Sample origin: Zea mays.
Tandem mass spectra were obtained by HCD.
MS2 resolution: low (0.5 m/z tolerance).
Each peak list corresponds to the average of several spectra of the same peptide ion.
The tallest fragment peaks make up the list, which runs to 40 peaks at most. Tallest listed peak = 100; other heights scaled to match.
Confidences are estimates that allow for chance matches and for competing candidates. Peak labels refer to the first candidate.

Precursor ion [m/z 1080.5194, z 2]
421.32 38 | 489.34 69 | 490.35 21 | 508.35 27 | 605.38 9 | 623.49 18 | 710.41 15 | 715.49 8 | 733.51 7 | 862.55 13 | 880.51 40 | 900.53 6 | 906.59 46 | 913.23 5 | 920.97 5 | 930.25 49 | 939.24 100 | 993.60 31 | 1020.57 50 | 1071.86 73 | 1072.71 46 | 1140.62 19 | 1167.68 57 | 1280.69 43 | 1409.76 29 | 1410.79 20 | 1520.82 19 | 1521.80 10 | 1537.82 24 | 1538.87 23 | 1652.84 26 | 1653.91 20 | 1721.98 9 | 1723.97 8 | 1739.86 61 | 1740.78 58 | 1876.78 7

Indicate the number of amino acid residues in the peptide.
The peptide has 20 residues.

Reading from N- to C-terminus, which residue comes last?
R = arginine.

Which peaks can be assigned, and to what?
b4 (421.32); y4 (489.34); b5 (508.35); b6-H2O (605.38); b6 (623.49); b7-H2O (733.51); b8-H2O (862.55); b8 (880.51); y9 (906.59); y17-H2O++ (930.25); y17++ (939.24); b9 (993.60); y10 (1020.57); precursor-H2O++ (1071.86); b10 (1140.62); y11 (1167.68); y12 (1280.69); y13 (1409.76); y13 isotope (1410.79); y14-NH3 (1520.82); y14-NH3 isotope (1521.80); y14 (1537.82); y14 isotope (1538.87); y15 (1652.84); y15 isotope (1653.91); y16 (1739.86); y16 isotope (1740.78); y17 (1876.78)

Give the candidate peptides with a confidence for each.
GLLHSDQELFNGGSTDNTVR, 0.99